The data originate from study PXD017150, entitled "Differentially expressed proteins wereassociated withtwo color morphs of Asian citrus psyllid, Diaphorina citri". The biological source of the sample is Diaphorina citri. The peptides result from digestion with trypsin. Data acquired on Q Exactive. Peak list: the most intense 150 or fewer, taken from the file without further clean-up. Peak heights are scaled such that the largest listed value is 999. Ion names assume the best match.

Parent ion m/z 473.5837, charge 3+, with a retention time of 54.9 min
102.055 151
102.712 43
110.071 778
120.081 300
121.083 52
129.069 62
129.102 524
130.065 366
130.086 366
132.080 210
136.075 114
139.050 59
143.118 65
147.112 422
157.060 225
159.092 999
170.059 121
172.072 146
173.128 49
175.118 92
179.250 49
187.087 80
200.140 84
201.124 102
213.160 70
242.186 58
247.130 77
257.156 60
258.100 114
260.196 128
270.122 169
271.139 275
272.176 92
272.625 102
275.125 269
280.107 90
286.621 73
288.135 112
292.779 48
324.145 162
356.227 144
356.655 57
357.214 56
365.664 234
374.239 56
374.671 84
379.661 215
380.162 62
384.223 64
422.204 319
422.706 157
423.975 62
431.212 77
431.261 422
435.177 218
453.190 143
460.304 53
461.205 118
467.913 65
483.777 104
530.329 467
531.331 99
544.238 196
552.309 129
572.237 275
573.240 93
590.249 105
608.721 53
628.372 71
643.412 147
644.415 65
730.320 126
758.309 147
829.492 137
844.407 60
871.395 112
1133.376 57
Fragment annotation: 147.112 [y_1 +K], 260.196 [y_2 +I], 374.239 [y_3 +N], 431.261 [y_4 +G], 530.329 [y_5 +V], 643.412 [y_6 +L], 829.492 [y_7 +W], 483.777 [y_8^2 +H], 552.309 [y_9^2 +H], 453.190 [b_3 +EWH], 590.249 [b_4 +H], 129.102 [y_1-H2O], 130.086 [y_1-NH3], 242.186 [y_2-H2O], 356.227 [y_3-H2O], 357.214 [y_3-NH3], 257.156 [y_5-NH3^2], 435.177 [b_3-H2O], 572.237 [b_4-H2O], 286.621 [b_4-H2O^2], 758.309 [b_5-H2O], 379.661 [b_5-H2O^2], 871.395 [b_6-H2O], 102.055 [a_1], 288.135 [a_2], 172.072 [internal GN], 213.160 [internal LV], 247.130 [internal HH-CO], 271.139 [internal VGN], 275.125 [internal HH], 324.145 [internal WH], 384.223 [internal LVGN], 461.205 [internal WHH], 110.071 [H immonium], 159.092 [W immonium], 380.162 [b_5-H2O^2 iso1], 531.331 [y_5 iso1], 573.240 [b_4-H2O iso1], 644.415 [y_6 iso1]
Peptide matches: {"EWHHWLVGNIK": 0.99}
Formula: C68H95N19O15 | Monoisotopic mass: 1417.7255 Da | Intensity explained: 65% | Bond coverage: 9 of 10 | Protein's organism: Diaphorina citri | Neutral mass: 1417.729 Da | Order taken from the database: E1-W2